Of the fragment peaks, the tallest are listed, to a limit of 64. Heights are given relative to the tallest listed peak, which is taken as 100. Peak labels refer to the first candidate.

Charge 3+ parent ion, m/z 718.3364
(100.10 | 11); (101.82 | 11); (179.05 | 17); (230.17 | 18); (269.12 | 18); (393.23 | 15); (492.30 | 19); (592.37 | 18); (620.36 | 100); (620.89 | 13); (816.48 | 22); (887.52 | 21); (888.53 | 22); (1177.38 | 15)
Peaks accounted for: 179.05 is y1, 393.23 is b1, 492.30 is b2, 620.36 is b3, 816.48 is b5, 887.52 is b6, 592.37 is a3, 269.12 is internal PNG, 230.17 is cleaved tag, 888.53 is b6 13C
Best match: (tmt)-YVQPVALPNGC(cam)AADGTMC(cam) [probable, 90%]
Modifications: a TMT 6/10/11-plex tag on the N-terminus, carbamidomethylation on C11 and carbamidomethylation on C18 | Molecular formula: C88[13C]4H146N23[15N]O29S3 | Calculated monoisotopic mass: 2151.9954 Da | Intensity explained: 84% | Bond coverage: 6 of 17 | Measured neutral mass: 2151.987 Da | Peptide ends: one end was not made by the enzyme

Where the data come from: Taxonomy: Danio rerio. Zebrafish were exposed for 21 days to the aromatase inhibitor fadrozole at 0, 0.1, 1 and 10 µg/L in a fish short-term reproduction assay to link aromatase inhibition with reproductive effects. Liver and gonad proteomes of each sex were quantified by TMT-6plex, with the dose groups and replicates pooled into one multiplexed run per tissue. Recorded for this sample: material: liver; time: 21 days exposure. Proteins were cut into peptides with trypsin. Mass spectrometer used: Q Exactive.